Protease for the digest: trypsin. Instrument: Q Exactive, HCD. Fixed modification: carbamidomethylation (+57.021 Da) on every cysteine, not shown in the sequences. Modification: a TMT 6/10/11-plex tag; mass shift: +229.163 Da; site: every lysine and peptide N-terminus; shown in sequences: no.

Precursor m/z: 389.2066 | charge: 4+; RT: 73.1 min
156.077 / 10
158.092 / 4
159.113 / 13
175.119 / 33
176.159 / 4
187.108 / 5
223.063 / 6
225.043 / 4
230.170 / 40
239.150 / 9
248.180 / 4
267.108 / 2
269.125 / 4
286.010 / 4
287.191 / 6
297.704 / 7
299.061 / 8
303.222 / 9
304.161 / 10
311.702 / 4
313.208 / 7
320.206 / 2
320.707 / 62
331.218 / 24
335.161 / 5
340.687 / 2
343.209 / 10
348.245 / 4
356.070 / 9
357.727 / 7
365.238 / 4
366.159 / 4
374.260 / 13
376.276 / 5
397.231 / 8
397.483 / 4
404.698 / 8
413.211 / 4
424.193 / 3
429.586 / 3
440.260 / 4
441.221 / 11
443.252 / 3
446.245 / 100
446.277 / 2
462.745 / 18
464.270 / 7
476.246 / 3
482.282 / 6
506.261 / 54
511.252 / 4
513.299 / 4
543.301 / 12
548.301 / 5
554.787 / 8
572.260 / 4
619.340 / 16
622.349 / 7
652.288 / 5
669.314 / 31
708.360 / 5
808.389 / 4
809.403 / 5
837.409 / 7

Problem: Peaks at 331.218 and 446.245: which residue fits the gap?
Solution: Observed difference: 115.027. Matching residue: aspartate (D). Residue mass: 115.027.

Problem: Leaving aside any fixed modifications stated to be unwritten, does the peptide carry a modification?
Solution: No, none.

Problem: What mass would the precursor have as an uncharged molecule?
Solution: The m/z less the proton mass (1.00728), all multiplied by 4, is 1552.797 Da.

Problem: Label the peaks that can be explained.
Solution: 175.119 is y1 +R; 304.161 is y2 +E; 441.221 is y3 +H; 572.260 is y4 +M; 669.314 is y5 +P; 335.161 is y5^2+; 413.211 is y6^2+ +R; 462.745 is y7^2+ +V; 506.261 is y8^2+ +S; 554.787 is y9^2+ +P; 331.218 is b1 +T; 446.245 is b2 +D; 543.301 is b3 +P; 443.252 is b6^2+ +SVR; 158.092 is y1-17; 424.193 is y3-17; 652.288 is y5-17; 808.389 is y6-17; 404.698 is y6-17^2+; 303.222 is a1; 159.113 is int. SV-28; 187.108 is int. SV; 267.108 is int. HE; 343.209 is int. SVR; 366.159 is int. PMH; 440.260 is int. PSVR; 230.170 is whole tag

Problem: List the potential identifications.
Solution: TDPSVRPMHER (confident, 99%)

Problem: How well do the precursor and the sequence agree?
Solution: Theory gives m/z 389.2069; the error is then -0.6 ppm.

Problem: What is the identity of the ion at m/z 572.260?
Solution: The ion observed at m/z 572.260 is y4. It represents the last 4 residues (MHER), charge 1+.